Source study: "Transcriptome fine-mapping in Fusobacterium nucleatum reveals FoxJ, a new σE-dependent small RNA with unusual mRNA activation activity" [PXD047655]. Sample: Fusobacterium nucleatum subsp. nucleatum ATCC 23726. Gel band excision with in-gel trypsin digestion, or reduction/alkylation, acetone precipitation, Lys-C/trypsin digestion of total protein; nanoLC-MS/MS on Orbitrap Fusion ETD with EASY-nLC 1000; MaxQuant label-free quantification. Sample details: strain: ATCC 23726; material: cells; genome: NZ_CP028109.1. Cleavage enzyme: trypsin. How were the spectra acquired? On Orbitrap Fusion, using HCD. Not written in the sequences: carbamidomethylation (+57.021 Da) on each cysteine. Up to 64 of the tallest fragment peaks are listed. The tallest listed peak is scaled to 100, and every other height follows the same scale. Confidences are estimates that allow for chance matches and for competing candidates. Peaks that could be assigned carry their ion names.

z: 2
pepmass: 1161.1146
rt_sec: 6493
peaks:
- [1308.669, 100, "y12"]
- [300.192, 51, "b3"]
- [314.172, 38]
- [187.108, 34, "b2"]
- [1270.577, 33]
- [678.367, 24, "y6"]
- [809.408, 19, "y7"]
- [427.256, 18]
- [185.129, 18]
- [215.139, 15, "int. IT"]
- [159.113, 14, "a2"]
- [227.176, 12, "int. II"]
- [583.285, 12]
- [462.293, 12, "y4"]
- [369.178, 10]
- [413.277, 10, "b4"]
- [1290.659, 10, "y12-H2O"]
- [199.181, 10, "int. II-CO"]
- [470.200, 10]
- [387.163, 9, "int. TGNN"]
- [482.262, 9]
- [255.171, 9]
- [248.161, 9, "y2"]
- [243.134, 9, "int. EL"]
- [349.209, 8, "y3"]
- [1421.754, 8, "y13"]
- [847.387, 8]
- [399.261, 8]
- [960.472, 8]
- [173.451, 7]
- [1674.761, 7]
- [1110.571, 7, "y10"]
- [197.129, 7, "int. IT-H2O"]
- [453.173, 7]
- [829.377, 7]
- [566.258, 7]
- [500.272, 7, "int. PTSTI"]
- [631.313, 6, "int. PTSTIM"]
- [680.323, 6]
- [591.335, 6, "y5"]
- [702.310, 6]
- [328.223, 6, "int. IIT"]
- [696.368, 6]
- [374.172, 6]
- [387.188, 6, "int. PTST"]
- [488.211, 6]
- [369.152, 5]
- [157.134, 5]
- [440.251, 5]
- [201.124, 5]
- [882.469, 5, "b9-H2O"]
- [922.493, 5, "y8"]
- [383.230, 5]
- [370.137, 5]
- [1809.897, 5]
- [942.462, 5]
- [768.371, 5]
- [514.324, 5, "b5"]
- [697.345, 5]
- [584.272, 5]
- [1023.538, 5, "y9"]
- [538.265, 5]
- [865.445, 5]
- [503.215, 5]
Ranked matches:
1. SVIITGNNTIPTSTIMSELTTK (prob. 99%)
Modified residues: none
Elemental formula: C99H173N25O36S
Backbone bonds with an ion: 15 of 21
From protein: Outer membrane protein, OMP85 family (HMPREF0397_1768, D5REY3)